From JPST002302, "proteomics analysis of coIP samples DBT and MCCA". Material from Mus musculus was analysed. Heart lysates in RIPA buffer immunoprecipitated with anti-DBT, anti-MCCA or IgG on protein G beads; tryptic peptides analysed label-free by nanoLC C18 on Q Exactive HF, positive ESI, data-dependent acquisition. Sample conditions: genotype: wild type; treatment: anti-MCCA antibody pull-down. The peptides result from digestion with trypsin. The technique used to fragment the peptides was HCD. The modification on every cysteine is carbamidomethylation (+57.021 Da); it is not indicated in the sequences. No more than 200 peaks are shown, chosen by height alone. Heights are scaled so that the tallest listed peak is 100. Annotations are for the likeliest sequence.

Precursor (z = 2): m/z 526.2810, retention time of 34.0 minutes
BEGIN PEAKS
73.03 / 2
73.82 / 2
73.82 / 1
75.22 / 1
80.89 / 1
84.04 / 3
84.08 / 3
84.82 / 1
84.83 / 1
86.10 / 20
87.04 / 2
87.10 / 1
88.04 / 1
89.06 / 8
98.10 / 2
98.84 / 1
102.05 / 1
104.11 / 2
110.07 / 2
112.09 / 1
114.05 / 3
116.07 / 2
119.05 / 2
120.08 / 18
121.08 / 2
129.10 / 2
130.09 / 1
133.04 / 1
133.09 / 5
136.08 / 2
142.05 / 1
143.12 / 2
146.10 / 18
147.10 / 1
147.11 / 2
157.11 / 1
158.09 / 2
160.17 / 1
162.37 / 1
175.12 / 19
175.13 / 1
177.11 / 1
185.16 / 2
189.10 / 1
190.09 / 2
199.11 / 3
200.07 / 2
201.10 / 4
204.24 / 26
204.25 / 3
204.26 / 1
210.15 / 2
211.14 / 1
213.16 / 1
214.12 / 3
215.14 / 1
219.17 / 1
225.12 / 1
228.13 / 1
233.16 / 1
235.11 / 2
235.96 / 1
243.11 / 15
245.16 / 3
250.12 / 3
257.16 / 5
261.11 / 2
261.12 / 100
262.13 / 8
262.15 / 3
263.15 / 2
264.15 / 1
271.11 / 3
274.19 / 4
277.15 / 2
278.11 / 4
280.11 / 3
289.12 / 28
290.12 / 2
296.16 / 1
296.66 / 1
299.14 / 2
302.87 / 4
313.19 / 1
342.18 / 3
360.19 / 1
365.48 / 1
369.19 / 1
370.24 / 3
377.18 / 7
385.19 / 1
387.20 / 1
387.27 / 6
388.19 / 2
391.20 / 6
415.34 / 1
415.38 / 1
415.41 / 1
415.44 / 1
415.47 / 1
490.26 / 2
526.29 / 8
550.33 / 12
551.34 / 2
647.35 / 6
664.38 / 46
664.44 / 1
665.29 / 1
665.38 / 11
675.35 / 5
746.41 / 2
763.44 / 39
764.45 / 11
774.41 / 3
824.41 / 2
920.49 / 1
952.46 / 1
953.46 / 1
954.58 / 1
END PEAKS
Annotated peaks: 86.10 = L/I immonium; 87.10 = L/I immonium isotope; 88.04 = D immonium; 112.09 = R-NH3 immonium; 114.05 = a1; 120.08 = F immonium; 121.08 = F immonium isotope; 136.08 = Y immonium; 142.05 = b1; 157.11 = y1-H2O; 158.09 = y1-NH3; 175.12 = y1; 185.16 = internal LV-CO; 213.16 = internal LV; 214.12 = internal VN; 250.12 = internal NY-CO; 257.16 = y2-NH3; 261.12 = a2; 262.13 = a2 isotope; 271.11 = b2-H2O; 274.19 = y2; 277.15 = internal YL; 278.11 = internal NY; 289.12 = b2; 290.12 = b2 isotope; 360.19 = a3; 370.24 = y3-NH3; 377.18 = internal VNY; 387.27 = y3; 388.19 = b3; 391.20 = internal NYL; 490.26 = internal VNYL; 550.33 = y4; 551.34 = y4 isotope; 647.35 = y5-NH3; 664.38 = y5; 665.29 = b5; 665.38 = y5 isotope; 746.41 = y6-NH3; 763.44 = y6; 764.45 = y6 isotope
Candidate peptides: {"(+26.02)-DFVNYLVR": "highly likely"}
PTMs: an acetaldehyde adduct on the N-terminus; Theoretical neutral mass: 1050.5498 Da; Matched intensity: 67%; Backbone bonds with an ion: 7 of 7; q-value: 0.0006; Species: Mus musculus; Neutral mass: 1050.547 Da